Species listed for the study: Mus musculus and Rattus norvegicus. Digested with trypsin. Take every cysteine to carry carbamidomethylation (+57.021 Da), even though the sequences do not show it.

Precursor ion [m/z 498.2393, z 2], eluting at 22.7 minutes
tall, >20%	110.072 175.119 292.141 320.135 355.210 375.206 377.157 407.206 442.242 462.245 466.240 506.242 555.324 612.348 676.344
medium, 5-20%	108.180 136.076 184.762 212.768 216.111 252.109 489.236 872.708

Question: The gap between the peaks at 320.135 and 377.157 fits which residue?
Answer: Gap: 57.022 | Match: glycine (G) | Residue mass: 57.021

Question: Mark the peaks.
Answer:
466.240: precursor-CH4SO²⁺
612.348: y6-CH4SO
110.072: immonium H
320.135: b3
377.157: b4
442.242: y4-CH4SO
375.206: y7-CH4SO²⁺
676.344: y6
292.141: a3
506.242: y4
555.324: y5-CH4SO
355.210: y3-CH4SO
407.206: y7²⁺
175.119: y1
489.236: precursor-H2O²⁺

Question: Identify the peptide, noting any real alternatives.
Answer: {"(-17.03)-QAHGISPM(+15.99)R": "99%"}

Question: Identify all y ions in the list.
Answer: y1, y4, y6 and y7.

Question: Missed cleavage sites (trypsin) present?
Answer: Zero.

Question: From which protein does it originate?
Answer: Receptor-type tyrosine-protein phosphatase-like N (Ptprn, Q60673, Mus musculus), residues 567 to 575 (shared; other genes: 1).